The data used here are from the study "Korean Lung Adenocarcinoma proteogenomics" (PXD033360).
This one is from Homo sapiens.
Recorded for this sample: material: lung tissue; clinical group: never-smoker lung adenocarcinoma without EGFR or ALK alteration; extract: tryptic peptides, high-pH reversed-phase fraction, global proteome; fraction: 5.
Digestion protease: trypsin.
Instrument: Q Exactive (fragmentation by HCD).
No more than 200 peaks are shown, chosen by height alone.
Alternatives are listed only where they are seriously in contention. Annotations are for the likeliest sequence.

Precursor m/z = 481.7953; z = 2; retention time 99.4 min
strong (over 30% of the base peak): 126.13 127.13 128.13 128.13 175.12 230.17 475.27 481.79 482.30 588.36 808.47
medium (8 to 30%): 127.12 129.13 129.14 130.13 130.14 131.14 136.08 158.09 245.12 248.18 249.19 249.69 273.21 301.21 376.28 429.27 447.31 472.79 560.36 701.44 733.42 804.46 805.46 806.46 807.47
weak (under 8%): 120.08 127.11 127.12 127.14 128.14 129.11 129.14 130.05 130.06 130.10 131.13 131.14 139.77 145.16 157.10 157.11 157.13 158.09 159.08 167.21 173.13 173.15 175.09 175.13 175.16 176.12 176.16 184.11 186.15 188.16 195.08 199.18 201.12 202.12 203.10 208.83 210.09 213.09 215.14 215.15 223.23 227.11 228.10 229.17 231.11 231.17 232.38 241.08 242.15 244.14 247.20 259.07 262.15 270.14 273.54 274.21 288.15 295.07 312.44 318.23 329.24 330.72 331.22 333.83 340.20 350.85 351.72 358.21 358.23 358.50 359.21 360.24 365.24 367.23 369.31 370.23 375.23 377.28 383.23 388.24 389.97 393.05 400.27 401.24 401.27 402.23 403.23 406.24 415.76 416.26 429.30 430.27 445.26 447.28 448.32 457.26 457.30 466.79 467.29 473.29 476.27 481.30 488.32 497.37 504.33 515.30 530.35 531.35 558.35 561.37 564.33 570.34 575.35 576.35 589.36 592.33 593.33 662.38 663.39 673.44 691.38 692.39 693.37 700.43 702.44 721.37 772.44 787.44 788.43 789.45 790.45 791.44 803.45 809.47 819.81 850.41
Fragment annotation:
481.79: precursor 2+
230.17: intact tag
127.13: tag reporter
482.30: precursor 2+ 13C
588.36: b4
175.12: y1
475.27: b3
128.13: tag reporter
126.13: tag reporter
128.13: tag reporter
131.14: tag reporter
130.14: tag reporter
127.12: tag reporter
130.13: tag reporter
129.13: tag reporter
129.14: tag reporter
301.21: b1
158.09: y1-NH3
560.36: a4
701.44: b5
273.21: a1
245.12: y2-NH3
472.79: precursor-H2O 2+
388.24: b2
662.38: y6
457.26: b3-H2O
589.36: b4 13C
570.34: b4-H2O
447.28: a3
358.21: y3-NH3
702.44: b5 13C
262.15: y2
231.17: intact tag 13C
288.15: SSL internal
476.27: b3 13C
270.14: SSL-H2O internal
663.39: y6 13C
473.29: precursor-H2O 2+ 13C
561.37: a4 13C
673.44: a5
127.14: tag reporter
129.14: tag reporter
375.23: y3
131.14: tag reporter
244.14: y2-H2O
360.24: a2
575.35: y5
488.32: y4
127.12: tag reporter
131.13: tag reporter
370.23: b2-H2O
401.24: SSLL internal
157.11: y1-H2O
176.12: y1 13C
274.21: a1 13C
359.21: y3-NH3 13C
128.14: tag reporter
129.11: R immonium
Peptide call: [+229.1629]-ASSLLSR - 99%
Formula: C38[13C]4H76N11[15N]O13 | Monoisotopic mass: 961.5759 Da | Explained intensity: 65% | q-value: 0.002 | Species: Homo sapiens | Stretches of unproven order: none